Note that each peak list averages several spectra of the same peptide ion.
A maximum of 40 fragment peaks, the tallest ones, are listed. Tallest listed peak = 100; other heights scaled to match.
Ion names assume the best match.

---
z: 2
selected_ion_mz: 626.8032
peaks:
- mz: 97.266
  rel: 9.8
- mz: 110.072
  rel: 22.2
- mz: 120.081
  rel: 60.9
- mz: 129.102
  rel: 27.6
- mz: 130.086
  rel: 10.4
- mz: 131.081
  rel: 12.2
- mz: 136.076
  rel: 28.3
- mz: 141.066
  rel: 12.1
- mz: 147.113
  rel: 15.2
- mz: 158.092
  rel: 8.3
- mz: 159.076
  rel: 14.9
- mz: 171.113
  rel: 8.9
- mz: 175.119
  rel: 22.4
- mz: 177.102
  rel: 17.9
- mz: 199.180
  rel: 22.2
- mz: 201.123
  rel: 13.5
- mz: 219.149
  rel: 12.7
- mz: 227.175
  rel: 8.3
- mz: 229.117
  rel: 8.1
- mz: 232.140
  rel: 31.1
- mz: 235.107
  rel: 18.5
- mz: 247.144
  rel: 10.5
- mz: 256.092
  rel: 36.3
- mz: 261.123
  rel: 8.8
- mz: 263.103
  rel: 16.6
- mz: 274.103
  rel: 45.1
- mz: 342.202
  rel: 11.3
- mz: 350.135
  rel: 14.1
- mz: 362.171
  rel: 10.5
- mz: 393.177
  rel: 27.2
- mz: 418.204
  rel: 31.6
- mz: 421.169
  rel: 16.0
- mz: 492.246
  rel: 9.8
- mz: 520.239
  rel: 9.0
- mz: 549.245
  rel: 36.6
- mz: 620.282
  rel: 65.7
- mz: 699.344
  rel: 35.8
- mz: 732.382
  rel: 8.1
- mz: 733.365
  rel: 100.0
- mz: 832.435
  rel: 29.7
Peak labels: 175.119 (y1), 232.140 (y2), 418.204 (y4), 549.245 (y5), 620.282 (y6), 733.365 (y7), 832.435 (y8), 159.076 (b2), 274.103 (b3), 421.169 (b4), 520.239 (b5), 158.092 (y1-NH3), 141.066 (b2-H2O), 256.092 (b3-H2O), 131.081 (a2), 393.177 (a4), 492.246 (a5), 219.149 (internal FV-CO), 235.107 (internal DF-CO), 247.144 (internal FV), 263.103 (internal DF), 350.135 (internal SDF), 362.171 (internal DFV), 120.081 (imm F)
Top candidate: ASDFVLAMGQ(+0.98)GR
Reliability: 99%
Not ruled out: n/a
Molecular formula: C53H85N15O18S
Calculated monoisotopic mass: 1251.5918 Da
Matched intensity: 72%
Bonds covered: 9 of 11

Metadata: In terms of species, the sample is from Escherichia coli. The method of fragmentation was HCD.